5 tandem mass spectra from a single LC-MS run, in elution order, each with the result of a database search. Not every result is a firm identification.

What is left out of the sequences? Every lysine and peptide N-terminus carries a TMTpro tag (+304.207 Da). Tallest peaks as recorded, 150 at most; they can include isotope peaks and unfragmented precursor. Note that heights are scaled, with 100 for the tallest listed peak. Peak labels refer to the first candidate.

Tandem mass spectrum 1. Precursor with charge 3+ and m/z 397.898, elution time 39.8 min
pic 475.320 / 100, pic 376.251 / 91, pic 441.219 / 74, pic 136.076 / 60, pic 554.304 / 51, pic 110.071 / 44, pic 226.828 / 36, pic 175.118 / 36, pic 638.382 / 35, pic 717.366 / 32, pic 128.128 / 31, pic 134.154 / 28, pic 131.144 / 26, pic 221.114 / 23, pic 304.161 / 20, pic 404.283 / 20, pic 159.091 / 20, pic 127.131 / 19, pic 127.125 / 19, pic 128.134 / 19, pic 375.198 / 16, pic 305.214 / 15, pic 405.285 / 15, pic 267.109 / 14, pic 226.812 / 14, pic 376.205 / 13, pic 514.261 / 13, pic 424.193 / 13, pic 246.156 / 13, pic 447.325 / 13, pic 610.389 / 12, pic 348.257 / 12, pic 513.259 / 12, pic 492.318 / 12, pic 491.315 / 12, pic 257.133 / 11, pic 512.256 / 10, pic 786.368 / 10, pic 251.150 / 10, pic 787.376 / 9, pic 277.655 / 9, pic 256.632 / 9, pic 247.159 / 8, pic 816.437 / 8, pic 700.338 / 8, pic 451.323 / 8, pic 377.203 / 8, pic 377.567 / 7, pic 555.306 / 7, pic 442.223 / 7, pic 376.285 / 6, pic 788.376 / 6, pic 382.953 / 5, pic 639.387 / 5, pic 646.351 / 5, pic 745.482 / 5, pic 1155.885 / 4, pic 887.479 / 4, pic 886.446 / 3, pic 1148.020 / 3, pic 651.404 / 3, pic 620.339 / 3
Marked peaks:
175.118 y1+ +R
304.161 y2+ +Q[Deamidated]
441.219 y3+ +H
221.114 y3++
554.304 y4+ +L
277.655 y4++
717.366 y5+ +Y
816.437 y6+ +V
376.251 b1+ +A
475.320 b2+ +V
638.382 b3+ +Y
424.193 y3-NH3+
700.338 y5-NH3+
348.257 a1+
447.325 a2+
610.389 a3+
251.150 internal LH
267.109 internal HQ[Deamidated]
110.071 imm. H
136.076 imm. Y
305.214 intact tag
127.125 reporter ion
127.131 reporter ion
128.128 reporter ion
128.134 reporter ion
131.144 reporter ion
134.154 reporter ion
442.223 y3+ M+1
555.306 y4+ M+1
639.387 b3+ M+1
First choice: AVYLHQ[Deamidated]R (confidence 0.99)
PTMs: deamidation on Q6
Molecular formula: C48[13C]7H87N13[15N]2O14
Theoretical neutral mass: 1190.6732 Da
Share of listed intensity explained: 72%

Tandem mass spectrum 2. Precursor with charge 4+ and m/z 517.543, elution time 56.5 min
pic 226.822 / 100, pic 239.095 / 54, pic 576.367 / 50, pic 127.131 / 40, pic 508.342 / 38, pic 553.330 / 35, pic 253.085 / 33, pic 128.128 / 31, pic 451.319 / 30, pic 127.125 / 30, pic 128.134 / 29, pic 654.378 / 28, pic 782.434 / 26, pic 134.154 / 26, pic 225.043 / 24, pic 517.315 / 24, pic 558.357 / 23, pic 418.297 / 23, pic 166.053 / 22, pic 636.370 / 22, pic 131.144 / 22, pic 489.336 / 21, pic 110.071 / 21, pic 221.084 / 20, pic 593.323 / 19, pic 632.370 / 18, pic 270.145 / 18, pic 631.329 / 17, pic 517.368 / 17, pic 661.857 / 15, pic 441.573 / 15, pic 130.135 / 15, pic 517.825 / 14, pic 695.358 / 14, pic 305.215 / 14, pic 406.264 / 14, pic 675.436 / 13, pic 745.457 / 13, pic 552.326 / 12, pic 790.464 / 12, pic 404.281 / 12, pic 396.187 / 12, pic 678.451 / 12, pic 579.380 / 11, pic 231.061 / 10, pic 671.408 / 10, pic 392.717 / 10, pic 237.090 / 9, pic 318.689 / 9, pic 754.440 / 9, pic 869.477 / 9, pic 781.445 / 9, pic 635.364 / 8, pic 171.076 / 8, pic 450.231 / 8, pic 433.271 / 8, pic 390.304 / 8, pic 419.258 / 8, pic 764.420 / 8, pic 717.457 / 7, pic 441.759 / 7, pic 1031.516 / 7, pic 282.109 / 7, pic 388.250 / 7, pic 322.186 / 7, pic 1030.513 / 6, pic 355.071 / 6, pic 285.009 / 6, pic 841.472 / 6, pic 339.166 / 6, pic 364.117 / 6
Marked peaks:
451.319 y1+ +K
579.380 y3+ +GA
678.451 y4+ +V
593.323 y8++
661.857 y9++ +H
441.573 y9+++
782.434 y12++ +AGL
433.271 b2+ +AG
632.370 b5+ +AAG
745.457 b6+ +L
441.759 b7++ +H
631.329 b10++ +IE[Cation:Na]D
695.358 b11++ +Q
717.457 a6+
110.071 imm. H
305.215 intact tag
127.125 reporter ion
127.131 reporter ion
128.128 reporter ion
128.134 reporter ion
130.135 reporter ion
131.144 reporter ion
134.154 reporter ion
First choice: AGAAGLHIEDQVGAK and a sodium ion in place of a proton (+21.982 Da), position not fixed by the fragments (confidence 0.85)

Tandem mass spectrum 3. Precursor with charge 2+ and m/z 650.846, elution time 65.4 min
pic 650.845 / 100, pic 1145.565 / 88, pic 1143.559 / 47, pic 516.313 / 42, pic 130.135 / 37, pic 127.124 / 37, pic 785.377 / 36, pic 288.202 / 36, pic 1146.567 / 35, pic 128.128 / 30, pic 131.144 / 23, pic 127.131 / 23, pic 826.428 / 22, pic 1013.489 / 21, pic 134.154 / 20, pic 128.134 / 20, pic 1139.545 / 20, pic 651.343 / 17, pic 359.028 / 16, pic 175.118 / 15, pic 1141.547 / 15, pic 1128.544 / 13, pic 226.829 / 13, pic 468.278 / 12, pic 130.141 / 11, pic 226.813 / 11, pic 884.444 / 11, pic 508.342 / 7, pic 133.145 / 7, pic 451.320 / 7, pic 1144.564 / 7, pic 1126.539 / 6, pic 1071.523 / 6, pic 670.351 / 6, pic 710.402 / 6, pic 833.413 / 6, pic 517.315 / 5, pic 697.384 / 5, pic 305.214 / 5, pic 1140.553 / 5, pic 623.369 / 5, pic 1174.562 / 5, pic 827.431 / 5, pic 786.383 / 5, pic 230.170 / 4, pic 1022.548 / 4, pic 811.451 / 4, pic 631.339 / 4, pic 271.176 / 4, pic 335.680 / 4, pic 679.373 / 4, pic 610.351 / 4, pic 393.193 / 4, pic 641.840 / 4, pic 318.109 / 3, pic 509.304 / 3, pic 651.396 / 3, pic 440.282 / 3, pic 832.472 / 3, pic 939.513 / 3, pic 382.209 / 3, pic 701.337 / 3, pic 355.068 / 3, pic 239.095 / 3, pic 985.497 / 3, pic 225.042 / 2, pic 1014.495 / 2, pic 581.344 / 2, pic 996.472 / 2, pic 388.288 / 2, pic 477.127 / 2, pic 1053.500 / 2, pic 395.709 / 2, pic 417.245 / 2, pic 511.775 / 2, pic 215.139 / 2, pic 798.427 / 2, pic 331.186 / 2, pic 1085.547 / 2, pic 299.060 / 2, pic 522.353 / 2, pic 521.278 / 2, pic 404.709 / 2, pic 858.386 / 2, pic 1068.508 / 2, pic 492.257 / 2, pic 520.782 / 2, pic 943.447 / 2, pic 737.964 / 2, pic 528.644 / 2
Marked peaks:
175.118 y1+ +R
288.202 y2+ +L
417.245 y3+ +E
516.313 y4+ +V
631.339 y5+ +D
833.413 y6+ +W[Oxidation]
468.278 b1+ +Y
670.351 b2+ +W[Oxidation]
785.377 b3+ +D
884.444 b4+ +V
1013.489 b5+ +E
271.176 y2-NH3+
440.282 a1+
985.497 a5+
641.840 p-H2O++
650.845 p++
305.214 intact tag
127.124 reporter ion
127.131 reporter ion
128.128 reporter ion
128.134 reporter ion
130.135 reporter ion
130.141 reporter ion
131.144 reporter ion
133.145 reporter ion
134.154 reporter ion
517.315 y4+ M+1
651.343 p++ M+1
786.383 b3+ M+1
1014.495 b5+ M+1
First choice: YW[Oxidation]DVELR (confidence 0.90)
PTMs: oxidation on W2
Molecular formula: C54[13C]7H90N12[15N]2O17
Theoretical neutral mass: 1299.6784 Da
Share of listed intensity explained: 55%

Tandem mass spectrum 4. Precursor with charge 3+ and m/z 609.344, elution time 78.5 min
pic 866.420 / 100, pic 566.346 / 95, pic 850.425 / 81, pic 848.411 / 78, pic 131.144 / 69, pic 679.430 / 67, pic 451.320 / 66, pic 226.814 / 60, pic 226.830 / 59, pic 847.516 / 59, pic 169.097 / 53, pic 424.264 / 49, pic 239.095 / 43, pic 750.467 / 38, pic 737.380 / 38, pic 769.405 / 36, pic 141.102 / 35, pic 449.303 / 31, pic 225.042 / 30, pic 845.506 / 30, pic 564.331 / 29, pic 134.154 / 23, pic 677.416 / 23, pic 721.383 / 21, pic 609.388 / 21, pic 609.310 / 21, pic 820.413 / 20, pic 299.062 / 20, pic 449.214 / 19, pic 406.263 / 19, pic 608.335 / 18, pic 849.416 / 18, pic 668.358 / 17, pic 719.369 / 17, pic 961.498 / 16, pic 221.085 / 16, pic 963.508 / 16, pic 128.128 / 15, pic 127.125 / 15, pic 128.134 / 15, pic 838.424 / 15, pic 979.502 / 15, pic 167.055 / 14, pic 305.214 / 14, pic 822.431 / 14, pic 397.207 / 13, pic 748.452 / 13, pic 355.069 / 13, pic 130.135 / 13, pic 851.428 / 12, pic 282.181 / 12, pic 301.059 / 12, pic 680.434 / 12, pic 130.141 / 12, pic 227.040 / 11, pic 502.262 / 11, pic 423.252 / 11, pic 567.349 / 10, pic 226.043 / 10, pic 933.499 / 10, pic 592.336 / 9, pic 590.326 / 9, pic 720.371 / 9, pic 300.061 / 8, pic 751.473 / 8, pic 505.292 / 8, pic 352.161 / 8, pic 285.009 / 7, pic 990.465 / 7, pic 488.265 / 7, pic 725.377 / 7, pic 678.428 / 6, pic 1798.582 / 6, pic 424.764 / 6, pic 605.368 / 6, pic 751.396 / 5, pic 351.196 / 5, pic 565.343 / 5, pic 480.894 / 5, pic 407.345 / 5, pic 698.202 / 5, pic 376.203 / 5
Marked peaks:
451.320 y1+ +K
566.346 y2+ +D
679.430 y3+ +L
750.467 y4+ +A
847.516 y5+ +P
424.264 y5++
406.263 b1+ +T
737.380 b3+ +W[Oxidation]E
866.420 b4+ +E
979.502 b5+ +I
590.326 b2-H2O+
719.369 b3-H2O+
848.411 b4-H2O+
961.498 b5-H2O+
838.424 a4+
141.102 internal PA-CO
169.097 internal PA
282.181 internal IPA
397.207 internal PALD
305.214 intact tag
127.125 reporter ion
128.128 reporter ion
128.134 reporter ion
130.135 reporter ion
130.141 reporter ion
131.144 reporter ion
134.154 reporter ion
424.764 y5++ M+1
567.349 y2+ M+1
680.434 y3+ M+1
720.371 b3-H2O+ M+1
751.473 y4+ M+1
849.416 b4-H2O+ M+1
First choice: TW[Oxidation]EEIPALDK (confidence 0.75)

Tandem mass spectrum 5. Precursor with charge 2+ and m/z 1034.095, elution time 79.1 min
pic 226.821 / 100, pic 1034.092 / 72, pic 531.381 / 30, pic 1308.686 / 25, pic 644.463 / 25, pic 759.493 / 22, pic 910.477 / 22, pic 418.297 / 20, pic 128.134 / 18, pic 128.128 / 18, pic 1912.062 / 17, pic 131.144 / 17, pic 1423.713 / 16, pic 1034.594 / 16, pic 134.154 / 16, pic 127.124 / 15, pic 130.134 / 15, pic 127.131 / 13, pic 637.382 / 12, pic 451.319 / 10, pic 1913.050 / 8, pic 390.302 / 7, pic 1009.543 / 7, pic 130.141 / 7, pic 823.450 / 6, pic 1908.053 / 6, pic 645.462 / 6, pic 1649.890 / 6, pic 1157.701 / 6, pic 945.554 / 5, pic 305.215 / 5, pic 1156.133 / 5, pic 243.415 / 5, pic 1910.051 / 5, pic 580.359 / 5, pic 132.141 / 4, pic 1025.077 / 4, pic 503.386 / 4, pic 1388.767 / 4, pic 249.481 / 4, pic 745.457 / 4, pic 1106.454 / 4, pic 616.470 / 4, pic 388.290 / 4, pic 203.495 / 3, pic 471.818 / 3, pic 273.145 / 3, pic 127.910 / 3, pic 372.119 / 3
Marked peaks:
451.319 y1+ +K
580.359 y2+ +E
637.382 y3+ +G
823.450 y5+ +GE
910.477 y6+ +S
1009.543 y7+ +V
1308.686 y10+ +GEL
1423.713 y11+ +N[Deamidated]
1649.890 y13+ +LI
418.297 b1+ +L
531.381 b2+ +L
644.463 b3+ +I
759.493 b4+ +N[Deamidated]
945.554 b6+ +GE
1157.701 b8+ +LV
390.302 a1+
503.386 a2+
616.470 a3+
1025.077 p-H2O++
1034.092 p++
305.215 intact tag
127.124 reporter ion
127.131 reporter ion
128.128 reporter ion
128.134 reporter ion
130.134 reporter ion
130.141 reporter ion
131.144 reporter ion
132.141 reporter ion
134.154 reporter ion
645.462 b3+ M+1
1034.594 p++ M+1
First choice: LLIN[Deamidated]GELVSGEGEK (confidence 0.99)
PTMs: deamidation on N4
Molecular formula: C79[13C]14H157N17[15N]4O30
Theoretical neutral mass: 2066.1756 Da
Share of listed intensity explained: 72%

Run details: Protease used: trypsin. Instrument of acquisition: Orbitrap Fusion Lumos.